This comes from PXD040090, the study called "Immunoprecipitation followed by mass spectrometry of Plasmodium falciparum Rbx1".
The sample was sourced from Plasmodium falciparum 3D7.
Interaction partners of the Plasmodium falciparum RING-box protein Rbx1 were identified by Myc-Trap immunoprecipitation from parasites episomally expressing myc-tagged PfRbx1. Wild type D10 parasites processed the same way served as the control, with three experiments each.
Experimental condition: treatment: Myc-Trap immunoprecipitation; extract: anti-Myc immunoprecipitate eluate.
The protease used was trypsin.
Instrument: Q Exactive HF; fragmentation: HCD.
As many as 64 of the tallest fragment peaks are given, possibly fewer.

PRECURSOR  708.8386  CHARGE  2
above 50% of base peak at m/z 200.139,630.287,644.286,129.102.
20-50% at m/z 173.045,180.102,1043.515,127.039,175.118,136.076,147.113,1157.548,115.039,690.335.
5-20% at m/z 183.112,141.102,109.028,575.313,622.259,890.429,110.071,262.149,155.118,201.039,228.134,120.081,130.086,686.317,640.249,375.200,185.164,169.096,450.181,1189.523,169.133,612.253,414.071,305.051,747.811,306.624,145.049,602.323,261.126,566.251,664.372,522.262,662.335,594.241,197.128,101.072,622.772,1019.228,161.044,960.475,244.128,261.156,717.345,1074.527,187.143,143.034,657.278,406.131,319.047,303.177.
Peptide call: NIDNGNVDSLNNK
Confidence: near certain, 99%
Molecular formula: C56H93N19O24; Calculated monoisotopic mass: 1415.6641 Da; Precursor mass error: -1.0 ppm; Neutral mass: 1415.663 Da; Order not fixed by the main ion series: N1-I2, G5-V7, S9-L10
Ions assigned: {"129.102": "y1-H2O", "130.086": "y1-NH3", "147.113": "y1", "200.139": "a2", "228.134": "b2", "244.128": "y2-NH3", "261.156": "y2", "375.200": "y3", "575.313": "y5", "690.335": "y6", "960.475": "y9", "1074.527": "y10", "1189.523": "y11"}